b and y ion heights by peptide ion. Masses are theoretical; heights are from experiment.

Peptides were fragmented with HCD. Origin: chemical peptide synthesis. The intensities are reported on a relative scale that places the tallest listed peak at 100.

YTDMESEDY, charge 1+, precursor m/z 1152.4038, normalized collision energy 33
182.081 7 y1
265.118 14 b2
297.108 14 y2
380.145 100 b3
511.186 7 b4
513.183 1 y4
640.228 6 b5
727.260 2 b6

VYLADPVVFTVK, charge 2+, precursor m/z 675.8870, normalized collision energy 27
147.113 2 y1
246.181 1 y2
263.139 100 b2
347.229 5 y3
376.223 29 b3
395.247 4 y7^2
447.260 6 b4
452.761 4 y8^2
494.297 10 y4
544.821 3 y10^2
562.287 7 b5
593.366 5 y5
626.353 3 y11^2
692.434 1 y6
758.408 1 b7
789.487 55 y7
904.514 33 y8
975.551 49 y9
1088.635 48 y10
1251.698 3 y11

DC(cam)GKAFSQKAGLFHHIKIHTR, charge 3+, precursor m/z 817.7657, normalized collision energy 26
175.119 15 y1
276.065 20 b2
276.167 10 y2
333.086 12 b3
452.777 19 y7^2
521.307 15 y8^2
532.218 25 b5
654.405 34 y5
679.287 22 b6
715.412 25 y12^2
767.489 29 y6
774.375 19 b14^2
842.904 37 b15^2
887.005 61 y15^2
899.446 22 b16^2
904.548 32 y7
960.539 83 y16^2
963.494 15 b17^2
996.058 100 y17^2
1088.616 25 y19^2

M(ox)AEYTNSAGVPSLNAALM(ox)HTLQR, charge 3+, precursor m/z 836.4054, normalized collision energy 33
175.119 21 y1
219.080 100 b2
303.178 5 y2
348.122 87 b3
416.262 13 y3
511.186 8 b4
517.309 18 y4
528.785 4 y9^2
585.806 9 y10^2
612.233 3 b5
642.348 4 y11^2
654.368 32 y5
685.864 5 y12^2
734.390 81 y13^2
801.404 19 y6
812.435 4 y15^2
891.470 4 y17^2
914.488 19 y7
941.367 5 b9
985.525 23 y8
1056.562 16 y9
1170.605 23 y10
1283.689 4 y11
1370.721 4 y12
1467.774 71 y13

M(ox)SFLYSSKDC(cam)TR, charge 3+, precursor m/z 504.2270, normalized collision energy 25
175.119 5 y1
235.075 14 b2
340.163 4 y5^2
382.143 8 b3
383.679 7 y6^2
427.195 29 y7^2
436.197 3 y3
508.727 100 y8^2
551.224 13 y4
565.269 56 y9^2
638.803 59 y10^2
679.319 5 y5
682.319 51 y11^2
766.351 6 y6
853.383 8 y7
1016.447 4 y8

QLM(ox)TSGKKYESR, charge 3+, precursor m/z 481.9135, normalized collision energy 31
175.119 7 y1
242.150 7 b2
262.151 41 y2
277.632 4 y4^2
341.680 26 y5^2
391.194 26 y3
405.727 7 y6^2
434.238 26 y7^2
477.754 63 y8^2
528.278 100 y9^2
554.257 74 y4
601.795 74 y10^2
658.337 15 y11^2
682.352 30 y5
867.468 4 y7

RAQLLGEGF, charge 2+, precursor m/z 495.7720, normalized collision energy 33
166.086 100 y1
223.108 75 y2
228.146 2 b2
291.690 2 b5^2
320.200 1 b6^2
352.150 1 y3
356.204 14 b3
409.172 3 y4
413.233 1 b8^2
469.288 39 b4
522.256 2 y5
582.372 58 b5
639.394 44 b6
768.436 81 b7
825.458 46 b8

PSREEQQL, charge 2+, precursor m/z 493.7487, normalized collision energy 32
132.102 17 y1
260.160 6 y2
300.143 12 b5^2
341.193 7 b3
364.172 52 b6^2
428.201 23 b7^2
470.236 7 b4
599.278 59 b5
727.337 100 b6
802.405 4 y6
855.396 43 b7
889.437 16 y7

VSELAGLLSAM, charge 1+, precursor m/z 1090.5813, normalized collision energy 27
150.058 3 y1
187.108 2 b2
221.095 2 y2
308.127 9 y3
316.150 8 b3
421.212 4 y4
429.234 13 b4
500.271 15 b5
534.296 4 y5
557.293 40 b6
591.317 7 y6
662.354 9 y7
670.377 100 b7
775.438 5 y8
783.461 43 b8
870.493 13 b9
904.481 1 y9
941.530 9 b10

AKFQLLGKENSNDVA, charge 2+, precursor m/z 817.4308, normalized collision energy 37
189.123 9 y2
200.139 100 b2
347.208 56 b3
475.266 13 b4
588.350 21 b5
665.859 4 b12^2
701.434 16 b6
723.373 6 b13^2
758.456 4 b7
876.406 6 y8
886.551 4 b8
933.427 20 y9
1015.594 6 b9
1046.511 11 y10
1129.636 4 b10
1159.595 8 y11